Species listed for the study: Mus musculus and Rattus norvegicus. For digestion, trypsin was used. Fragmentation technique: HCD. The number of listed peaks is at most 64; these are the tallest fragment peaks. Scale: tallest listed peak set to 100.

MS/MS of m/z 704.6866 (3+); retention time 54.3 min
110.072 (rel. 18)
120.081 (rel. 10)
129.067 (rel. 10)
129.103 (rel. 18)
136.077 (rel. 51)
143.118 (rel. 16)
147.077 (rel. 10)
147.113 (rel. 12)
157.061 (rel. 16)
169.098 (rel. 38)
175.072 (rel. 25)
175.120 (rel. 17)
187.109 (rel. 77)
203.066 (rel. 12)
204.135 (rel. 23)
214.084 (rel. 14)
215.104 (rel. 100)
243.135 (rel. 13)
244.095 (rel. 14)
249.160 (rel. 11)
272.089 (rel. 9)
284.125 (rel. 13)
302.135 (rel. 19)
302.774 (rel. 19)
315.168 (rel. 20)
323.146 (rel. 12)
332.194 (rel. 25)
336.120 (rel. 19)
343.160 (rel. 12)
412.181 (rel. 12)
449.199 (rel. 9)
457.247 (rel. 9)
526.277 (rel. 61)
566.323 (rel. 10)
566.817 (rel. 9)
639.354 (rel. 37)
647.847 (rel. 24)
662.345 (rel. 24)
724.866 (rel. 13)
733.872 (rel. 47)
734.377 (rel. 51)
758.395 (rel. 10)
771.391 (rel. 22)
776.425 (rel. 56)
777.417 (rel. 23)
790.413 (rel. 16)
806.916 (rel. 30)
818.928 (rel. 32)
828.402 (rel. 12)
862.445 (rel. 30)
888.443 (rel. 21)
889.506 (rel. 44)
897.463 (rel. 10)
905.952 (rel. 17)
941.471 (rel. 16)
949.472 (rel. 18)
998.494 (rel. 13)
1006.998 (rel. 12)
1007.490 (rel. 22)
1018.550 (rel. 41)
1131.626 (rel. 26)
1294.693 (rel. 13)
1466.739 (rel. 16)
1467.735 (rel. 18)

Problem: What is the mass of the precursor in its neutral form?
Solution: Take the m/z, subtract 1.00728, multiply what remains by 3, and you get 2111.038 Da.

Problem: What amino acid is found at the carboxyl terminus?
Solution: K = lysine.

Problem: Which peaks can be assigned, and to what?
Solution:
| m/z | ion |
|---|---|
| 147.113 | y1 |
| 204.135 | y2 |
| 332.194 | y3 |
| 526.277 | y4 |
| 639.354 | y5 |
| 776.425 | y6 |
| 889.506 | y7 |
| 1018.550 | y8 |
| 1131.626 | y9 |
| 566.323 | y9++ |
| 1294.693 | y10 |
| 647.847 | y10++ |
| 1466.739 | y12 |
| 733.872 | y12++ |
| 790.413 | y13++ |
| 818.928 | y14++ |
| 862.445 | y15++ |
| 905.952 | y16++ |
| 949.472 | y17++ |
| 1006.998 | y18++ |
| 215.104 | b2 |
| 302.135 | b3 |
| 129.103 | y1-H2O |
| 315.168 | y3-NH3 |
| 724.866 | y12-H2O++ |
| 284.125 | b3-H2O |
| 187.109 | a2 |
| 147.077 | int SS-CO |
| 157.061 | int SS-H2O |
| 175.072 | int SS |
| 203.066 | int DS |
| 243.135 | int LE |
| 323.146 | int H(cam)Q |
| 336.120 | int GDY |
| 343.160 | int GLGD |
| 110.072 | immonium H |
| 136.077 | immonium Y |
| 734.377 | y12++ M+1 |
| 1467.735 | y12 M+1 |

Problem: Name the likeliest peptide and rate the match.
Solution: VDSSSGLGDYLELHIH(cam)QGK
Match probability: 90%
Lower-ranked matches: none found